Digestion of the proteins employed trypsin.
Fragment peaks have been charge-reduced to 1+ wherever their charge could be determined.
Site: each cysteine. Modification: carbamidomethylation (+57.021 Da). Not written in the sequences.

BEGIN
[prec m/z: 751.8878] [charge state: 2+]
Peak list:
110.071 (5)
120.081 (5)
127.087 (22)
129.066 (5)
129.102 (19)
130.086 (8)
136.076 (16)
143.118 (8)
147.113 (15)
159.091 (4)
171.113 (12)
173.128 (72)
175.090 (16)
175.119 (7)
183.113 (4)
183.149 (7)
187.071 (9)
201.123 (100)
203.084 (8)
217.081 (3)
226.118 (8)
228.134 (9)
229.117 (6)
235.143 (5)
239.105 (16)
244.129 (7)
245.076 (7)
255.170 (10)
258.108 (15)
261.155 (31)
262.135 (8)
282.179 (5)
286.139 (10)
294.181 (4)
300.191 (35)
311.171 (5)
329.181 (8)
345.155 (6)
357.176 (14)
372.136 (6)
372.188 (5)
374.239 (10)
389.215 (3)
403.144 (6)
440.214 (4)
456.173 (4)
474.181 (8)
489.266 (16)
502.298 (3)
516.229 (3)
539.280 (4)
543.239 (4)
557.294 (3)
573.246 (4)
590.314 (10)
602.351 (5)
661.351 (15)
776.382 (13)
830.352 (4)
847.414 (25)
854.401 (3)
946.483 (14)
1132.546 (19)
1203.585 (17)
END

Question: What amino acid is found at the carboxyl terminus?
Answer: Lysine [K].

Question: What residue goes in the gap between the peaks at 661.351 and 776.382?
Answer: Gap: 115.031 | Match: aspartate (D) | Residue mass: 115.027

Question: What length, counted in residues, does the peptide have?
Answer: Peptide length = 15 residues.

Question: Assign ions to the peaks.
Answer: 129.066 (internal AG), 129.102 (y1-H2O), 130.086 (y1-NH3), 143.118 (internal VA-CO), 147.113 (y1), 171.113 (internal VA), 173.128 (a2), 183.113 (b2-H2O), 187.071 (internal GE), 201.123 (b2), 217.081 (internal TD), 228.134 (internal IN), 229.117 (internal EV), 244.129 (y2-NH3), 258.108 (internal AGE), 261.155 (y2), 282.179 (b3-H2O), 286.139 (internal GEV), 300.191 (b3), 357.176 (internal VAGE), 374.239 (y3), 403.144 (internal DATD), 489.266 (y4), 539.280 (b6-H2O), 557.294 (b6), 590.314 (y5), 661.351 (y6), 776.382 (y7), 847.414 (y8), 946.483 (y9), 1132.546 (y11), 1203.585 (y12)

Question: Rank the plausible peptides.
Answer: SLVAGEVADATDINK
Match confidence: high, 99%

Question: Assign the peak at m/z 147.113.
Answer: Identity of m/z 147.113: y1 - the last residue (K), charge 1+.

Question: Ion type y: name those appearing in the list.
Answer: y1, y2, y3, y4, y5, y6, y7, y8, y9, y11 and y12.